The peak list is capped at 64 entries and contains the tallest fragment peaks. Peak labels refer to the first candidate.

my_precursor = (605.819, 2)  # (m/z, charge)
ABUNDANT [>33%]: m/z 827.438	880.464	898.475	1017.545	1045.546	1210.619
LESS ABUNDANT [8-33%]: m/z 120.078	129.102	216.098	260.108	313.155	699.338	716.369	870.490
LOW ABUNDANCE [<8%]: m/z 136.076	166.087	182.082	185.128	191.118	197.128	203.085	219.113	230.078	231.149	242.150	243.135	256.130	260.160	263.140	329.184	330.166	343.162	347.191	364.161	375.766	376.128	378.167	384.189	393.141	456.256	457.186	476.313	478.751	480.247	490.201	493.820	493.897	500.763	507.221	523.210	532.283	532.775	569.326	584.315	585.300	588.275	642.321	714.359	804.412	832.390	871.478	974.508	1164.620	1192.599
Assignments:
  166.09 y1 +F
  313.16 y2 +F
  384.19 y3 +A
  185.13 b2 +IA
  456.26 b4 +RD
  585.30 b5 +E
  642.32 b6 +G
  699.34 b7 +G
  827.44 b8 +K
  898.48 b9 +A
  1045.55 b10 +F
  880.46 b9-H2O
  1017.55 a10
  1210.62 parent
  191.12 int. AF-CO
  219.11 int. AF
  120.08 imm. F
Best hit: IARDEGGKAFF
Confidence in the match: near certain
Modifications: none; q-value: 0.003; Protein match: ADP/ATP translocase 2 (SLC25A5, P05141); Residues whose order the peaks leave open: I1-A2, R3-D4

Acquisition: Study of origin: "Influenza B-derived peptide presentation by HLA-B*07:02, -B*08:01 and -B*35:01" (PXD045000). The sample was sourced from Homo sapiens. Recorded for this sample: strain: C1R.B*35:01; material: B-lymphoblastoid cells; genotype: transfected with HLA-B*35:01; treatment: uninfected; extract: HLA class I peptides immunopurified with W6/32 antibody; fraction: pool 8. The analysis was done without digesting the sample with a protease. The measurements were made on Q Exactive.